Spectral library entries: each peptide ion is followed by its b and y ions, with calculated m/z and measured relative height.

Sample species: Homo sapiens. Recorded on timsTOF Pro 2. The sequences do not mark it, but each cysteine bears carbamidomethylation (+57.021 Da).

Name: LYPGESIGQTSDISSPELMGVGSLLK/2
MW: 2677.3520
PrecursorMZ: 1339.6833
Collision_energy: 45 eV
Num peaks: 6
517.334 36 y(5)
945.468 16 b(9)
1046.515 16 b(10)
1317.708 71 y(13)
1361.658 93 b(13)
1430.792 100 y(14)

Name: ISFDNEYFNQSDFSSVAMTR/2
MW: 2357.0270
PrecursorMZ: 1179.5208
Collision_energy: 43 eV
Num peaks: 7
478.244 100 y(4)
664.345 86 y(6)
751.377 58 y(7)
1100.504 42 y(10)
1228.563 35 y(11)
1342.606 62 y(12)
1345.570 54 b(11)

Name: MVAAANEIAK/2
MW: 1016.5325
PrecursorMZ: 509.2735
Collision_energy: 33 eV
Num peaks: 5
574.320 71 y(5)
645.357 100 y(6)
716.394 27 y(7)
787.431 52 y(8)
871.434 69 b(9)

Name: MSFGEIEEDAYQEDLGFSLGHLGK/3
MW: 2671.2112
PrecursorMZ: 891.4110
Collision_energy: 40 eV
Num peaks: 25
423.170 19 b(4)
454.277 32 y(4)
458.256 38 y(9)^2
511.299 18 y(5)
514.798 100 y(10)^2
552.212 36 b(5)
572.311 51 y(11)^2
624.383 23 y(6)
665.296 24 b(6)
711.415 34 y(7)
858.483 36 y(8)
915.505 34 y(9)
923.382 48 b(8)
939.947 23 y(17)^2
1004.468 26 y(18)^2
1028.589 57 y(10)
1061.010 41 y(19)^2
1143.616 20 y(11)
1154.042 32 y(21)^2
1227.577 14 y(22)^2
1271.093 19 y(23)^2
1272.658 5 y(12)
1400.717 24 y(13)
1563.780 5 y(14)
1644.637 13 b(14)

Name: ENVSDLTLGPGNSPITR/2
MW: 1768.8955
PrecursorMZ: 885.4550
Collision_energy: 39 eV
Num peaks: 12
389.251 74 y(3)
545.220 92 b(5)
573.336 49 y(5)
658.304 39 b(6)
687.378 52 y(6)
759.352 59 b(7)
841.453 22 y(8)
898.474 100 y(9)
929.457 63 b(9)
1011.558 24 y(10)
1112.606 49 y(11)
1340.717 43 y(13)

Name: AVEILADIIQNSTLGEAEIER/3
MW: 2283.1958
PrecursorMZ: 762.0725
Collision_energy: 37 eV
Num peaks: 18
300.155 100 b(3)
413.239 50 b(4)
417.246 42 y(3)
526.324 28 b(5)
597.361 51 b(6)
617.325 81 y(5)
712.388 51 b(7)
730.373 18 y(13)^2
746.368 55 y(6)
803.389 39 y(7)
825.472 16 b(8)
916.473 35 y(8)
938.556 39 b(9)
1017.521 37 y(9)
1104.553 33 y(10)
1180.657 44 b(11)
1218.596 14 y(11)
1346.655 22 y(12)

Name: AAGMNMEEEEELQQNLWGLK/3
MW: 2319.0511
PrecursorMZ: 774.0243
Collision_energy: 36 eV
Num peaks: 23
317.218 45 y(3)
331.143 25 b(4)
429.745 65 y(7)^2
445.186 39 b(5)
493.775 35 y(8)^2
503.298 100 y(4)
550.317 22 y(9)^2
576.227 14 b(6)
616.382 16 y(5)
705.269 34 b(7)
730.425 54 y(6)
808.402 52 y(13)^2
834.312 61 b(8)
858.483 61 y(7)
963.355 35 b(9)
986.542 19 y(8)
1092.397 38 b(10)
1099.626 35 y(9)
1221.440 37 b(11)
1228.668 31 y(10)
1334.524 15 b(12)
1357.711 7 y(11)
1590.641 40 b(14)

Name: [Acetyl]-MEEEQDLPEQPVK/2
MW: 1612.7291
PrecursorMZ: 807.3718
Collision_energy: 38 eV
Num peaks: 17
246.181 30 y(2)
303.101 37 b(2)
343.234 22 y(3)
432.144 28 b(3)
471.293 27 y(4)
561.186 34 b(4)
600.335 33 y(5)
689.245 24 b(5)
697.388 100 y(6)
804.272 25 b(6)
810.472 18 y(7)
917.356 28 b(7)
925.499 27 y(8)
1053.557 17 y(9)
1182.600 11 y(10)
1311.643 3 y(11)
1440.685 40 y(12)

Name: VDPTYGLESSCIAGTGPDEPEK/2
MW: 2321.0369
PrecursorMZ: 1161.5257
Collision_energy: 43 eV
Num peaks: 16
373.208 100 y(3)
413.203 97 b(4)
502.251 60 y(4)
576.266 44 b(5)
633.288 57 b(6)
746.372 72 b(7)
771.352 26 y(7)
875.415 46 b(8)
929.421 23 y(9)
1000.458 28 y(10)
1322.593 19 b(12)
1360.605 22 y(13)
1393.630 69 b(13)
1447.637 53 y(14)
1450.652 53 b(14)
1576.680 28 y(15)